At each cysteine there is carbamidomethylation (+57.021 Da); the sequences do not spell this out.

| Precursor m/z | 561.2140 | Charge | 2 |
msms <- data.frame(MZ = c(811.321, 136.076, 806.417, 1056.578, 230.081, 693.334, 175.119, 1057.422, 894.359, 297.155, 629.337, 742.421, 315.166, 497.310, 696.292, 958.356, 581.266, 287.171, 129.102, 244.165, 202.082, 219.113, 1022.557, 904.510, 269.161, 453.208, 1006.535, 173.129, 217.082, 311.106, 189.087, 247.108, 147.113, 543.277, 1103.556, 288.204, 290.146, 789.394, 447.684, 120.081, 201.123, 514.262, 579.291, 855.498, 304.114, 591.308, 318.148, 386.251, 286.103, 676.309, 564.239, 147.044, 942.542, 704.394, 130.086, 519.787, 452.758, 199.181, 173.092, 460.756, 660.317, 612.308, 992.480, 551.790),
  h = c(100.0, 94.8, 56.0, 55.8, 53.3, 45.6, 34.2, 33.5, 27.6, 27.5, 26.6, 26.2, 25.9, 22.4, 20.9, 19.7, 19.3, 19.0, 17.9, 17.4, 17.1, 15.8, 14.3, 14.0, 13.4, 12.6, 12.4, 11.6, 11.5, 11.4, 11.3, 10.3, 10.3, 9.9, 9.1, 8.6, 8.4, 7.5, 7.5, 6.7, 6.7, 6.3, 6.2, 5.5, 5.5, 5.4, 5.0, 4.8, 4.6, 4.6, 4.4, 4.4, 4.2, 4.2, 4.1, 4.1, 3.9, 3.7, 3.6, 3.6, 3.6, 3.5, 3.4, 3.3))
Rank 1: YM[Oxidation]DDQYDR
Conf.: high
Alternative assignments: none close
PTMs: oxidation on M2; Mass error: +0.3 ppm; Cleavages seen: 7 of 7
Assignments:
| m/z | ion |
|---|---|
| 175.119 | y1 |
| 290.146 | y2 |
| 453.208 | y3 |
| 581.266 | y4 |
| 696.292 | y5 |
| 811.321 | y6 |
| 958.356 | y7 |
| 311.106 | b2 |
| 564.239 | y4-NH3 |
| 894.359 | y7-CH4SO |
| 247.108 | b2-CH4SO |
| 136.076 | imm. Y |

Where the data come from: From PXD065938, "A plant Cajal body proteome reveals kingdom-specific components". organism=Nicotiana benthamiana. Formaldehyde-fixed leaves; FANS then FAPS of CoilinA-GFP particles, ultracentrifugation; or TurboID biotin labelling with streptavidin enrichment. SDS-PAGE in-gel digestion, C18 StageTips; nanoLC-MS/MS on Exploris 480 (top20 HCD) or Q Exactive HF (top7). Sample conditions: material: leaf nuclear fractions and isolated Cajal bodies; extract: fluorescence-activated sorted nuclei and particles, crosslink reversed; method: label-free, Orbitrap Exploris 480, top20 HCD; pooled peak list. Enzyme used for proteolysis: trypsin. Processing: isotope clusters collapsed and converted to charge 1; other peaks left as measured.